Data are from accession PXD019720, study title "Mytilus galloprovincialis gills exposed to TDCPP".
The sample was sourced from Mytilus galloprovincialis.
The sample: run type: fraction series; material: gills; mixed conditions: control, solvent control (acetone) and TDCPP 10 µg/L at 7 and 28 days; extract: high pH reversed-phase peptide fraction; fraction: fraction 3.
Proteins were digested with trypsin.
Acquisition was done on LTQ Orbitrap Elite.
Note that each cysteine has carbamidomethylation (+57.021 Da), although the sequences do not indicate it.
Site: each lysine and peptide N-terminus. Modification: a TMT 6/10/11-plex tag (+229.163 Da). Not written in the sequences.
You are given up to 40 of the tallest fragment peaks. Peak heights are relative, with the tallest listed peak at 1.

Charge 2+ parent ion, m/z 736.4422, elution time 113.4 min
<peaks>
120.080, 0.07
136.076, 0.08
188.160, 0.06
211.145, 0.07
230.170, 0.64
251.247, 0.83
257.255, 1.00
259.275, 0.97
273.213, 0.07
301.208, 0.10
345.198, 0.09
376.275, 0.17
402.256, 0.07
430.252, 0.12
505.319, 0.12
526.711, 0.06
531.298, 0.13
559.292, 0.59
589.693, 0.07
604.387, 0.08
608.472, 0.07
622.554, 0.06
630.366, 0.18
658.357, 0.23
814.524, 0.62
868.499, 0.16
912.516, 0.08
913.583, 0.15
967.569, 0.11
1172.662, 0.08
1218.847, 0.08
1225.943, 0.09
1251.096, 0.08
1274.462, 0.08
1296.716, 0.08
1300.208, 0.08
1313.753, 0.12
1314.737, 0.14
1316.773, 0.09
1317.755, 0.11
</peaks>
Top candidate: AEEVPLVEK, very strong
PTMs: only the fixed ones; Explained intensity: 44%; Bond coverage: 7 of 8; Protein match: CUB domain-containing protein (MGAL_10B013814, A0A8B6FQ55); Residues: 297-305; Protein's organism: Mytilus galloprovincialis
Assignments:
230.17  intact tag
273.21  a_1
301.21  b_1
376.28  y_1
402.26  a_2
430.25  b_2
505.32  y_2
531.30  a_3
559.29  b_3
604.39  y_3
630.37  a_4
658.36  b_4
814.52  y_5
868.50  b_6
913.58  y_6
967.57  b_7